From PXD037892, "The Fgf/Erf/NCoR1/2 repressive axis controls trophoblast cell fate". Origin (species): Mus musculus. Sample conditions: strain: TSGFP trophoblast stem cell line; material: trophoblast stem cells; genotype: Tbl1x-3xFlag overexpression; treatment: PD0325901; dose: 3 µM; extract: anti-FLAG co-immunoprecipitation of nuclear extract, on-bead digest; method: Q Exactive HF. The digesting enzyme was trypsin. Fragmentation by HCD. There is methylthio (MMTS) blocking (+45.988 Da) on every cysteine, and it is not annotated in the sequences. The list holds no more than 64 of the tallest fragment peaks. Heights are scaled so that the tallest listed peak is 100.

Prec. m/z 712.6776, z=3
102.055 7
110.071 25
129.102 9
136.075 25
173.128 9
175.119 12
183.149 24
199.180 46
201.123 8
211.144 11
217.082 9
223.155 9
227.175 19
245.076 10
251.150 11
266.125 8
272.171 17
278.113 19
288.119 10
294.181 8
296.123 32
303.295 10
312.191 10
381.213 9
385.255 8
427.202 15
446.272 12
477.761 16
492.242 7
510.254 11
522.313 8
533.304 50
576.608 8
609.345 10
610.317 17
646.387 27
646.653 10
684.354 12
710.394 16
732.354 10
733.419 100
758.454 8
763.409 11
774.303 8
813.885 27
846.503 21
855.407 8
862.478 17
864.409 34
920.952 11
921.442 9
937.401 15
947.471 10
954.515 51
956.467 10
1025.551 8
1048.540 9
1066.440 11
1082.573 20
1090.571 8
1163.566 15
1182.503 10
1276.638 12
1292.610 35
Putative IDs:
1. (pyro)-QSPLTYEDHGAPFTSHLPR: very strong
Modifications: cyclisation to pyroglutamate on the N-terminus
Formula: C96H138N26O30
Monoisotopic mass: 2135.0072 Da
Error: +1.8 ppm
Matched intensity: 42%
Bonds covered: 15 of 18
From protein: Nuclear receptor corepressor 2 (Ncor2, Q9WU42)
Position in protein: 1508-1526
Organism: Mus musculus
Neutral mass: 2135.011 Da
Fragment annotation: 954.515: y8, 864.409: y15++, 296.123: b3, 813.885: y14++, 110.071: Imm-H, 136.075: Imm-Y, 1082.573: y10, 278.113: b3-H2O, 272.171: y2, 610.317: y11++, 710.394: y6, 477.761: y8++, 175.119: y1, 920.952: y16++, 510.254: b5, 646.653: y17+++, 609.345: y5, 732.354: y13++, 312.191: internal-PLT, 1182.503: b11, 385.255: y3, 1025.551: y9, 522.313: y4, 294.181: internal-PLT-H2O, 855.407: y15-H2O++, 266.125: internal-HGA, 492.242: b5-H2O, 102.055: Imm-E